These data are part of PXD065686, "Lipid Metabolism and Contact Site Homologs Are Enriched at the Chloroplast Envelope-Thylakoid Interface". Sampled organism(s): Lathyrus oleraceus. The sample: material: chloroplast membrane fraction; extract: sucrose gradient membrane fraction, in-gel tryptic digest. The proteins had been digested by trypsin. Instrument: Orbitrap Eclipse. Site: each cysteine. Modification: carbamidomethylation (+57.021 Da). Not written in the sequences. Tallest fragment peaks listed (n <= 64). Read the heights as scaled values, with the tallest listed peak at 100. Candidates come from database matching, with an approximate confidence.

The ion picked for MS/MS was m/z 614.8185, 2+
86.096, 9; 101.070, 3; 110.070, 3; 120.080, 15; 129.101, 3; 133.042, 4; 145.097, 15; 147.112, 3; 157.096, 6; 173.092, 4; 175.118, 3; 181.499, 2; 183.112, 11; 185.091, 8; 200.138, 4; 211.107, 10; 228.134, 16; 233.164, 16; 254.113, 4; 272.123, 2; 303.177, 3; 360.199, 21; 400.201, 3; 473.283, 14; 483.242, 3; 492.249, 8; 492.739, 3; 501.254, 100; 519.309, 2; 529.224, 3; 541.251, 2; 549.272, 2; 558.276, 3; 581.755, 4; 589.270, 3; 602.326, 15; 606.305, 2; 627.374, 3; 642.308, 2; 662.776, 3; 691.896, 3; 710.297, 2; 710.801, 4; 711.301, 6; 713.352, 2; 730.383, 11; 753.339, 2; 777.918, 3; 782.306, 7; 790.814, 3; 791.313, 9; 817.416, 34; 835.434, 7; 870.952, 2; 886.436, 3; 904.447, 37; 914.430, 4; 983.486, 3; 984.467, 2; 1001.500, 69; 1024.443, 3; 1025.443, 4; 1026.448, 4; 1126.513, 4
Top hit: LNPSSQELGGAR
Confidence: 0.99
Runners-up: nothing close
Modifications: none
Precursor error: +1.4 ppm
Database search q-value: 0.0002
Precursor neutral mass: 1227.622 Da
Fragment matches: 501.254: y10 2+ | 1001.500: y10 | 904.447: y9 | 817.416: y8 | 360.199: y4 | 228.134: b2 | 602.326: y6 | 473.283: y5 | 730.383: y7 | 211.107: b2-NH3 | 86.096: imm. L/I | 185.091: internal PS | 492.249: y10-H2O 2+ | 157.096: internal PS-CO | 254.113: internal PSS-H2O | 200.138: a2 | 175.118: y1 | 886.436: y9-H2O | 983.486: b10 | 558.276: y11 2+ | 303.177: y3 | 492.739: y10-NH3 2+ | 101.070: imm. Q | 529.224: internal PSSQE | 713.352: y7-NH3 | 642.308: internal PSSQEL | 272.123: internal PSS | 606.305: parent-NH3 2+ | 549.272: y11-H2O 2+ | 984.467: y10-NH3